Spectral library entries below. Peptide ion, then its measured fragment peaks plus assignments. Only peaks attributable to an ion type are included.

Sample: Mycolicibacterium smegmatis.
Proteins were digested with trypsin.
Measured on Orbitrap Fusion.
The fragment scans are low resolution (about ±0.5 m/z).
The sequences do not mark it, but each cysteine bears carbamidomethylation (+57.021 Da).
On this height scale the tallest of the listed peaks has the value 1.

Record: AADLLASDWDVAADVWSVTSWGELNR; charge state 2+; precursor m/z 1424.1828
159.0/0.472 imm(W)
175.1/0.830 y1
240.2/0.220 b3-H2O
258.1/1.000 b3
343.2/0.504 a4
371.2/0.805 b4
402.2/0.401 y3
456.3/0.401 a5
484.4/0.838 b5
555.3/0.504 b6
571.3/0.274 y5-NH3
588.3/0.896 y5
589.2/0.260 y5 isotope
625.3/0.239 b7-NH3
642.4/0.245 b7
757.3/0.218 b8
774.3/0.490 y6
861.4/0.484 y7
862.4/0.284 y7 isotope
962.4/0.842 y8
963.4/0.476 y8 isotope
1040.6/0.223 b10-H2O
1061.5/0.315 y9
1062.5/0.230 y9 isotope
1148.5/0.643 y10
1149.5/0.406 y10 isotope
1334.6/0.305 y11
1335.7/0.310 y11 isotope
Reliability: 99%